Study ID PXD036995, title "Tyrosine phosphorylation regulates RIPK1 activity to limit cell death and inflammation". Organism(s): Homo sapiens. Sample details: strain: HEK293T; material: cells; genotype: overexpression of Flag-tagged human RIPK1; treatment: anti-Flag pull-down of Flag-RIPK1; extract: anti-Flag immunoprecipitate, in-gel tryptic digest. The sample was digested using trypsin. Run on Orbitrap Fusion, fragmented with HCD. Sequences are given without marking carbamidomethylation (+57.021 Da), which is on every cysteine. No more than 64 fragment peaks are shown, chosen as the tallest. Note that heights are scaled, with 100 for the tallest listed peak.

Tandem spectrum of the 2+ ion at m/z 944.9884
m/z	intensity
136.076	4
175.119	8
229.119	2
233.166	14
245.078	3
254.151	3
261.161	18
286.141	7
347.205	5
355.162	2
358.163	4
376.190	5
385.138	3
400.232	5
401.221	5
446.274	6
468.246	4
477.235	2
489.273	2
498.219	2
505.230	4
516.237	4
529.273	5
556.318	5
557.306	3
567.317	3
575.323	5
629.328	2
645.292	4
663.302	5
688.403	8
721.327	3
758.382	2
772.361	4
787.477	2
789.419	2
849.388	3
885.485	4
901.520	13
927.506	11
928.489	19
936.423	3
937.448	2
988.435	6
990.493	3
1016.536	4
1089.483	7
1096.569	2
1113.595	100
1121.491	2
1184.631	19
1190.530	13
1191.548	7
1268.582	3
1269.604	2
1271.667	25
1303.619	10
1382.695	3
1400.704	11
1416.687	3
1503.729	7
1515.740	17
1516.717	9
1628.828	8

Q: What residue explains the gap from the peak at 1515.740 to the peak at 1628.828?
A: The residue matching the gap of 113.088 is leucine or isoleucine (L/I), residue mass 113.084.

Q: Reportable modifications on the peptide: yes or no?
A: No reportable modification.

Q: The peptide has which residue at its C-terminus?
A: Arginine, symbol R.

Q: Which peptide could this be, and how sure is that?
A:
1. IFLDESAPDNVLEVTAR (confidence 99%)

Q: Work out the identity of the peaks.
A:
175.12	y1
347.21	y3
446.27	y4
575.32	y5
688.40	y6
787.48	y7
901.52	y8
1016.54	y9
1113.60	y10
557.31	y10^2+
1184.63	y11
1271.67	y12
1400.70	y13
1515.74	y14
758.38	y14^2+
1628.83	y15
261.16	b2
489.27	b4
1096.57	y10-NH3
1382.70	y13-H2O
233.17	a2
229.12	internal LD
245.08	internal DE
358.16	internal LDE
376.19	internal FLD
505.23	internal FLDE

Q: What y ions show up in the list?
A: y1, y3, y4, y5, y6, y7, y8, y9, y10, y11, y12, y13, y14 and y15.

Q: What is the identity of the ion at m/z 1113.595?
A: The peak at m/z 1113.595 is assigned to y10, which represents the last 10 residues (PDNVLEVTAR), charge 1+.